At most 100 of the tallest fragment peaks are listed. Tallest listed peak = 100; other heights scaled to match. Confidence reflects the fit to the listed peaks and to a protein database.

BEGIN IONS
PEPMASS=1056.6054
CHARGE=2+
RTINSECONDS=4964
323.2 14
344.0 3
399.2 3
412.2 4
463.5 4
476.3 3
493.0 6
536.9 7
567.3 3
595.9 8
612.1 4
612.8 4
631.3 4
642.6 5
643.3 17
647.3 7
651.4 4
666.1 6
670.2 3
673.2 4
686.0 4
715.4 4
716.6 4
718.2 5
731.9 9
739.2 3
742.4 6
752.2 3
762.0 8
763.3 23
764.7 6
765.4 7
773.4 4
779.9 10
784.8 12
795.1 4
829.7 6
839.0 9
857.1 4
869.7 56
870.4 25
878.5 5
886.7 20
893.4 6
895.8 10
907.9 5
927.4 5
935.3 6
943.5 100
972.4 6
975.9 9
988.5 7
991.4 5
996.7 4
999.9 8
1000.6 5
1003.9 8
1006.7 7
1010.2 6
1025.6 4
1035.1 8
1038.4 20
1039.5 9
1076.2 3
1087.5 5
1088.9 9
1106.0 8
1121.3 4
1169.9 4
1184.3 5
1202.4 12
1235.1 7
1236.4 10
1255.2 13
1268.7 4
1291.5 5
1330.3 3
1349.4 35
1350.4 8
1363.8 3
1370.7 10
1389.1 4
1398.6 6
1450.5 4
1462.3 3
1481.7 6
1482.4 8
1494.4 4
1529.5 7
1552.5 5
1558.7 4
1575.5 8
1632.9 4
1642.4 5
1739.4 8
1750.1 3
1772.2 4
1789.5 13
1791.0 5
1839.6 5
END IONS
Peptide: IIFPAAEDK(+6)DQDLITIIGK(+6)
Chance of being right: 99%
Modifications: a heavy SILAC label on K9 and a heavy SILAC label on K19
Calculated mass: 2111.1917 Da
Intensity explained: 39%
Cleavages seen: 10 of 18
Protein's organism: Mus musculus
Order taken from the database: P4-E7, D8-K9, D10-Q11, T15-I16, I17-K19
Explained peaks: 323.2 y3, 763.3 y7, 878.5 y8, 1370.7 y12, 869.7 y16^2, 943.5 y17^2, 999.9 y18^2, 742.4 b7, 991.4 b9, 1349.4 b12, 731.9 b13^2, 1575.5 b14, 1789.5 b16, 988.5 y9-H2O, 1481.7 y13-H2O, 1558.7 b14-NH3, 839.0 b15^2 or b8-H2O, 1350.4 b12 iso1

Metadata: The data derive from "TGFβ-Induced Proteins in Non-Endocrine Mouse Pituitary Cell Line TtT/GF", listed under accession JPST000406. Sample organism: Mus musculus. Protease: trypsin. The measurements were made on LTQ Orbitrap. Fragment masses are of low resolution, good to about 0.5 m/z.